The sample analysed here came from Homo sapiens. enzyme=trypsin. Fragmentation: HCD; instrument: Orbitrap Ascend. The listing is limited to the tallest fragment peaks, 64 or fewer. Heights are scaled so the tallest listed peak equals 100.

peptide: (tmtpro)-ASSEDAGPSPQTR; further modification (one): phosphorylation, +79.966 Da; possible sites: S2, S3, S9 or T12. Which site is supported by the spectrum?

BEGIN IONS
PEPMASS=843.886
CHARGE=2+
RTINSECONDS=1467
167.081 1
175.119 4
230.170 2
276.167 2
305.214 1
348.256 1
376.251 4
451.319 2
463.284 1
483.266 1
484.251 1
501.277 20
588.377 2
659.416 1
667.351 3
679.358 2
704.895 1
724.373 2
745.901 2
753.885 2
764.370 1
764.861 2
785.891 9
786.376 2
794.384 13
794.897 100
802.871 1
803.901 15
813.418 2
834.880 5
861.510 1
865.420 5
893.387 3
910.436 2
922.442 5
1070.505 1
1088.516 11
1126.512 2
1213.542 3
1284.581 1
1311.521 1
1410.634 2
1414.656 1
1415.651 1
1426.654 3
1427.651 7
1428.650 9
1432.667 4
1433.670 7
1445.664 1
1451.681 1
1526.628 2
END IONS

Site = S9; peptide = (tmtpro)-ASSEDAGPS(ph)PQTR. Ion evidence (y2 at 276.167 and y4 at 501.277) fits S9, not T12. It is S9, and not S3, that fits b5 at 794.384, b6 at 865.420 and b7 at 922.442. Placement on S9 fits b5 at 794.384, b6 at 865.420 and b7 at 922.442; placement on S2 does not.

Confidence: 99%
What each peak is:
ion	m/z
y1	175.119
y2	276.167
y4	501.277
y8	893.387
y12	1311.521
b1	376.251
b2	463.284
b4	679.358
b5	794.384
b6	865.420
b7	922.442
y4-H2O	483.266
y4-NH3	484.251
y6-H3PO4	667.351
y7-H3PO4	724.373
y9-H3PO4	910.436
y11-H3PO4	1126.512
y12-H3PO4	1213.542
b9-H3PO4	1088.516
a1	348.256
prec-H3PO4^2	794.897
prec-H2O^2	834.880
cleaved tag	305.214